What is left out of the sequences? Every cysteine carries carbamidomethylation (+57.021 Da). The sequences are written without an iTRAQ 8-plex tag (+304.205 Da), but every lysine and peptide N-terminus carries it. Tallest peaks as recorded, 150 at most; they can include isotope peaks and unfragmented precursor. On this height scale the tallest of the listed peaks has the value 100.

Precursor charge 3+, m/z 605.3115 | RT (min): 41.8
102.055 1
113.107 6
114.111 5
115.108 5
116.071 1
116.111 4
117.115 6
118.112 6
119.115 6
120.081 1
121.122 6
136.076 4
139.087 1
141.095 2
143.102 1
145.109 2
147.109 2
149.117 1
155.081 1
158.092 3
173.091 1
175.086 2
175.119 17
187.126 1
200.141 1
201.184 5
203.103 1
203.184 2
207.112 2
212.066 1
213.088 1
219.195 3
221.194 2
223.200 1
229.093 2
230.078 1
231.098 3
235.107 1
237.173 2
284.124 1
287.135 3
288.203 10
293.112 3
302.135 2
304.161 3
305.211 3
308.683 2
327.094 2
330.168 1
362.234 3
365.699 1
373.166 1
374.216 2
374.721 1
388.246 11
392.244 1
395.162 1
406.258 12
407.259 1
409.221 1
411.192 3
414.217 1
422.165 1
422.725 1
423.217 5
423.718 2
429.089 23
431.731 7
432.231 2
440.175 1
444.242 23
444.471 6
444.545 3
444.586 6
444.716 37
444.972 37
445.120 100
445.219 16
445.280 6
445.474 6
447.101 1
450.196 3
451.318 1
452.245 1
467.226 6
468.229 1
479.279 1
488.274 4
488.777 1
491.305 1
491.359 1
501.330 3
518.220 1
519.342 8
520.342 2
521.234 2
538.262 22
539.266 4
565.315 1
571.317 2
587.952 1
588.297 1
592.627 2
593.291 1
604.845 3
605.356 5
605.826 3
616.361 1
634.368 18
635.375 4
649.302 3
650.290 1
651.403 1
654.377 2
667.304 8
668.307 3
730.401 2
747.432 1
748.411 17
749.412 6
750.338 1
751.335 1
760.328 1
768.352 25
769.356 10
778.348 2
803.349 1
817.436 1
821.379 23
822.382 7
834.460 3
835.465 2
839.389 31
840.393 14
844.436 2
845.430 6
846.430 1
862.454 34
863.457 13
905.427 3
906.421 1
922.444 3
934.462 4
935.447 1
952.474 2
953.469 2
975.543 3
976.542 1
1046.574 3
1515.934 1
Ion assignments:
  175.119 y1
  304.161 y2
  467.226 y3
  538.262 y4
  667.304 y5
  768.352 y6
  839.389 y7
  952.474 y8
  406.258 b1
  519.342 b2
  634.368 b3
  748.411 b4
  862.454 b5
  975.543 b6
  1046.574 b7
  158.092 y1-NH3
  287.135 y2-NH3
  450.196 y3-NH3
  521.234 y4-NH3
  649.302 y5-H2O
  750.338 y6-H2O
  751.335 y6-NH3
  821.379 y7-H2O
  411.192 y7-H2O++
  934.462 y8-H2O
  935.447 y8-NH3
  501.330 b2-H2O
  616.361 b3-H2O
  730.401 b4-H2O
  844.436 b5-H2O
  845.430 b5-NH3
  834.460 a5
  155.081 AT-H2O internal
  173.091 AT internal
  203.103 TE-CO internal
  207.112 AY-CO internal
  213.088 TE-H2O internal
  229.093 NN internal
  230.078 DN internal
  231.098 TE internal
  235.107 AY internal
  284.124 ATE-H2O internal
  293.112 YE internal
  302.135 ATE internal
  373.166 ATEA internal
  102.055 Imm-E
  136.076 Imm-Y
  305.211 tag ion
  113.107 tag reporter
  114.111 tag reporter
  115.108 tag reporter
  116.111 tag reporter
  117.115 tag reporter
  118.112 tag reporter
  119.115 tag reporter
  121.122 tag reporter
  407.259 b1 M+1
  468.229 y3 M+1
  520.342 b2 M+1
  539.266 y4 M+1
  635.375 b3 M+1
  668.307 y5 M+1
  749.412 b4 M+1
  769.356 y6 M+1
  822.382 y7-H2O M+1
  835.465 a5 M+1
  840.393 y7 M+1
  846.430 b5-NH3 M+1
  863.457 b5 M+1
  953.469 y8 M+1
  976.542 b6 M+1
ID: TLDNNLATEAYER [99%]
Precursor error: -1.9 ppm
Cleavages seen: 12 of 12
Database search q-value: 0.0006
From protein: Serine/threonine-protein kinase MRCK alpha (Cdc42bpa, O54874)
Location: 434-446
Residues the ladder does not order: none

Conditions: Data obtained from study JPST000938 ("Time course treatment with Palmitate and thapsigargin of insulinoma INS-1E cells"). organism=Rattus rattus. Recorded for this sample: material: INS-1E insulinoma cells; strain: INS-1E. The protease used was trypsin. The fragmentation method was HCD, and the measurements were made on LTQ Orbitrap Velos.